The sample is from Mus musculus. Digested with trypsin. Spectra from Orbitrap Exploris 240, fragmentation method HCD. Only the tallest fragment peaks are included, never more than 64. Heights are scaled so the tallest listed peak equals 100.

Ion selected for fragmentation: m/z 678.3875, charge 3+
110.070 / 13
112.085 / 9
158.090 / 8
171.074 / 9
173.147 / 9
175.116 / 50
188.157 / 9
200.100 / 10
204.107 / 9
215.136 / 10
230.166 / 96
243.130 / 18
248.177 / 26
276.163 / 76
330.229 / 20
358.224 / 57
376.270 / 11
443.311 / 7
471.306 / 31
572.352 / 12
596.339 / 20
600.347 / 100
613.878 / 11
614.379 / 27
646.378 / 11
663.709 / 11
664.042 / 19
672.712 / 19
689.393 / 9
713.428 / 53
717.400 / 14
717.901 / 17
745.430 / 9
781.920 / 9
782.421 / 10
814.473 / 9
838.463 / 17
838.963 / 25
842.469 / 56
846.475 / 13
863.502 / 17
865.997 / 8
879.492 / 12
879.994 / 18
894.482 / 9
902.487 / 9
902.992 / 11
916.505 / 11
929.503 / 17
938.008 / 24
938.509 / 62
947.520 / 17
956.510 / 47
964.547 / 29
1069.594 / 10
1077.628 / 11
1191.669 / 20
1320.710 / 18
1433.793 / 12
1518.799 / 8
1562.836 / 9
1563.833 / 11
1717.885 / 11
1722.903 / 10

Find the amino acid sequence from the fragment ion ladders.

The precursor ion at m/z 678.3875 carries charge 3+, so its neutral mass is 2032.141 Da.

y series, C-terminal end first, starting from the mass of water plus a proton (19.018):
y1 175.116: +156.098 = R
y2 276.163: +101.047 = T
y ion 863.502: +587.339 = a stretch that the mass alone does not identify
y ion 964.547: +101.045 = T
y ion 1077.628: +113.081 = L/I
y ion 1191.669: +114.041 = N
y ion 1320.710: +129.041 = E
y ion 1433.793: +113.083 = L/I
y ion 1562.836: +129.043 = E
Subtracting the last y ion from MH+: 470.31 = possibly L/I + Q, after taking off the terminal +229.16 (order not shown)

Beginning at a proton (1.007), read the b ions from the N-terminus:
b1 358.224: +357.217 = Q with the terminal +229.16
b2 471.306: +113.082 = L/I
b3 600.347: +129.041 = E
b4 713.428: +113.081 = L/I
b5 842.469: +129.041 = E
b6 956.510: +114.041 = N
b7 1069.594: +113.084 = L/I

Combined: [+229.1629]-QLELENLT[587.339]TR. These steps give only the mass of each gap. L is written for L/I.

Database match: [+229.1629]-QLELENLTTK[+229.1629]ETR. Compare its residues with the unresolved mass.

587.339: TK[+229.1629]E, 587.348 by calculation
Its calculated mass is 2032.157 Da, and the precursor gives 2032.141.

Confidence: 90%
Assignments:
m/z 112.085: imm R-NH3
m/z 158.090: y1-NH3
m/z 175.116: y1
m/z 215.136: LT internal
m/z 230.166: cleaved tag
m/z 243.130: LE internal
m/z 276.163: y2
m/z 330.229: a1
m/z 358.224: b1
m/z 443.311: a2
m/z 471.306: b2
m/z 572.352: a3
m/z 596.339: y8 2+
m/z 600.347: b3
m/z 672.712: precursor-NH3 3+
m/z 689.393: TTK[+229.1629]E internal
m/z 713.428: b4
m/z 717.400: y10 2+
m/z 717.901: y10 2+ isotope
m/z 745.430: y4-NH3
m/z 781.920: y11 2+
m/z 782.421: y11 2+ isotope
m/z 814.473: a5
m/z 838.463: y12 2+
m/z 838.963: y12 2+ isotope
m/z 842.469: b5
m/z 846.475: y5-NH3
m/z 863.502: y5
m/z 879.492: b11 2+
m/z 879.994: b11 2+ isotope
m/z 947.520: y6-NH3
m/z 956.510: b6
m/z 964.547: y6
m/z 1069.594: b7
m/z 1077.628: y7
m/z 1191.669: y8
m/z 1320.710: y9
m/z 1433.793: y10
m/z 1562.836: y11
m/z 1563.833: y11 isotope